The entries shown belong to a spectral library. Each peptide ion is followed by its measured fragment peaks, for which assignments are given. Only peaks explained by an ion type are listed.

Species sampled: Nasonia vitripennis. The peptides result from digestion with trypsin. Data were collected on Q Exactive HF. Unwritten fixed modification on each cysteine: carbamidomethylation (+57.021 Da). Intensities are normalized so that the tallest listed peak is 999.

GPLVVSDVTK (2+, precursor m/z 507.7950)
72.081; 208 [immonium V]
84.081; 111 [immonium K-NH3]
86.097; 871 [immonium L/I]
127.087; 538 [a2]
129.102; 230 [y1-H2O]
130.086; 56 [y1-NH3]
147.113; 124 [y1]
155.081; 999 [b2]
173.129; 72 [int. VT-CO]
183.149; 105 [int. PL-CO]
185.165; 129 [int. LV-CO]
201.122; 56 [int. VT]
211.144; 98 [int. PL]
213.159; 48 [int. LV]
230.149; 35 [y2-H2O]
240.170; 190 [a3]
248.160; 181 [y2]
250.155; 35 [b3-H2O]
268.165; 528 [b3]
302.135; 81 [int. VSD]
339.239; 243 [a4]
347.230; 79 [y3]
367.234; 81 [b4]
401.200; 82 [int. VVSD]
462.253; 49 [y4]
479.278; 24 [y9^2]
498.788; 21 [parent-H2O^2]
549.288; 248 [y5]
648.355; 681 [y6]
747.424; 529 [y7]
860.507; 195 [y8]
Match probability: 99%